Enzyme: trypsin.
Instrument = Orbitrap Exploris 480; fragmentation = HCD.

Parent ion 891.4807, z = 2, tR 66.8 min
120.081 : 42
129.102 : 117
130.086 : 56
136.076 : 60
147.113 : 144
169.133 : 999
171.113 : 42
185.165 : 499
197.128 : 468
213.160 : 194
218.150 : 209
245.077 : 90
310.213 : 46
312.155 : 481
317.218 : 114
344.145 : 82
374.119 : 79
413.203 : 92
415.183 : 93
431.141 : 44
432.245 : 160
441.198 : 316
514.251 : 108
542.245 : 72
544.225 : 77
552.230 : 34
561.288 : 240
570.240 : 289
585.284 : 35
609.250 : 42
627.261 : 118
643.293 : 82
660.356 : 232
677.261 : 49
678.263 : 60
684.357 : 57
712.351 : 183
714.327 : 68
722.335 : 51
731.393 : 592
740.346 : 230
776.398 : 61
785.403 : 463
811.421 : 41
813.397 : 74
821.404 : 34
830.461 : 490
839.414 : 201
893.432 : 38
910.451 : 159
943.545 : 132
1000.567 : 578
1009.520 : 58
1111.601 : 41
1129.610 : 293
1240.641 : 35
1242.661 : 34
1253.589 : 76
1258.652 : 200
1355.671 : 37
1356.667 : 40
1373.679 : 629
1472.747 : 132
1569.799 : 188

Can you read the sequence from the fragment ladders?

Converting the precursor at m/z 891.4807 (2+) to neutral mass gives 1780.947 Da.

We read the y series from the C-terminus, starting from water plus a proton (19.018):
y1 147.113: +128.095 = K
y2 218.150: +71.037 = A
y3 317.218: +99.068 = V
y4 432.245: +115.027 = D
y5 561.288: +129.043 = E
y6 660.356: +99.068 = V
y7 731.393: +71.037 = A
y8 830.461: +99.068 = V
y9 943.545: +113.084 = L/I
y10 1000.567: +57.022 = G
y11 1129.610: +129.043 = E
y12 1258.652: +129.042 = E
y13 1373.679: +115.027 = D
y14 1472.747: +99.068 = V
y15 1569.799: +97.052 = P
Beyond the last y ion, up to the whole peptide (MH+): 212.16 = perhaps L/I + V (order unknown)

b ladder, read from the N-terminal end, beginning with a proton (1.007):
b2 213.160: +212.153 = perhaps L/I + V (order unknown)
b3 310.213: +97.053 = P
b ion 839.414: +529.201 = a stretch that the mass alone does not identify

Result: [gap 212.153]PVDEEGLVAVEDVAK, incomplete where a mass is shown. L stands for leucine or isoleucine, which have the same mass.

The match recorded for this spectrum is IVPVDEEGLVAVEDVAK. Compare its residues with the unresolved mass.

IV weighs 212.152, for the gap of 212.153.
The peptide's calculated mass is 1780.946 Da.

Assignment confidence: 99%
Matched peaks: 129.102 -> y1-H2O+ | 130.086 -> y1-NH3+ | 147.113 -> y1+ | 169.133 -> internal-VP-CO | 171.113 -> internal-GL | 185.165 -> a2+ | 197.128 -> internal-VP | 213.160 -> b2+ | 218.150 -> y2+ | 245.077 -> internal-DE | 310.213 -> b3+ | 312.155 -> internal-PVD | 317.218 -> y3+ | 344.145 -> internal-VDE | 374.119 -> internal-DEE | 415.183 -> internal-AVED | 431.141 -> internal-DEEG | 432.245 -> y4+ | 441.198 -> internal-PVDE | 561.288 -> y5+ | 570.240 -> internal-PVDEE | 627.261 -> internal-PVDEEG | 660.356 -> y6+ | 731.393 -> y7+ | 776.398 -> y15-H2O++ | 785.403 -> y15++ | 811.421 -> a8+ | 821.404 -> b8-H2O+ | 830.461 -> y8+ | 839.414 -> b8+ | 943.545 -> y9+ | 1000.567 -> y10+ | 1111.601 -> y11-H2O+ | 1129.610 -> y11+ | 1240.641 -> y12-H2O+ | 1258.652 -> y12+ | 1355.671 -> y13-H2O+ | 1356.667 -> y13-H2O+ iso1 | 1373.679 -> y13+ | 1472.747 -> y14+ | 1569.799 -> y15+